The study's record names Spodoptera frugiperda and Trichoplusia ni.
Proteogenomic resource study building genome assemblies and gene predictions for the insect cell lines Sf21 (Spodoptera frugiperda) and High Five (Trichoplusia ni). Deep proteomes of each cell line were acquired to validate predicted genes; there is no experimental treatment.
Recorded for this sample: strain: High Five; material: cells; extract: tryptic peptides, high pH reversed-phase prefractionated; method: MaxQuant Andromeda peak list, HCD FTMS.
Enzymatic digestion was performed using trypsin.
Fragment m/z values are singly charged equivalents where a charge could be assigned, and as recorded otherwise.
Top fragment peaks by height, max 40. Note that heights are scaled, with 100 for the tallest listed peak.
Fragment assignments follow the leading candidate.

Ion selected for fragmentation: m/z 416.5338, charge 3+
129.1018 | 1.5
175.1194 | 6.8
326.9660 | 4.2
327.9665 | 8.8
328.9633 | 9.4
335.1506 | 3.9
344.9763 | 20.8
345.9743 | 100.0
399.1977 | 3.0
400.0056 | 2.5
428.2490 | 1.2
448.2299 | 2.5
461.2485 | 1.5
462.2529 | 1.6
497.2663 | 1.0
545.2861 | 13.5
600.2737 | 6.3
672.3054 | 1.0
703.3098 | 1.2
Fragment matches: 175.1194 is y1 +R, 335.1506 is y2 +C[Carbamidomethyl], 448.2299 is y3 +I, 545.2861 is y4 +P, 428.2490 is b4, 703.3098 is b6 +C[Carbamidomethyl]D
Hits: {"KLADC[Carbamidomethyl]DPIC[Carbamidomethyl]R": "99%"}
Modifications: carbamidomethylation on C5 and carbamidomethylation on C9; Molecular formula: C50H86N16O17S2; Theoretical neutral mass: 1246.5798 Da; Error: -0.2 ppm; Matched intensity: 15%; From protein: NADH dehydrogenase [ubiquinone] iron-sulfur protein 4, mitochondrial (LOC113501447, A0A7E5WCD8); Protein positions: 59-68; Organism: Trichoplusia ni; Peptide ends: one end was not made by the enzyme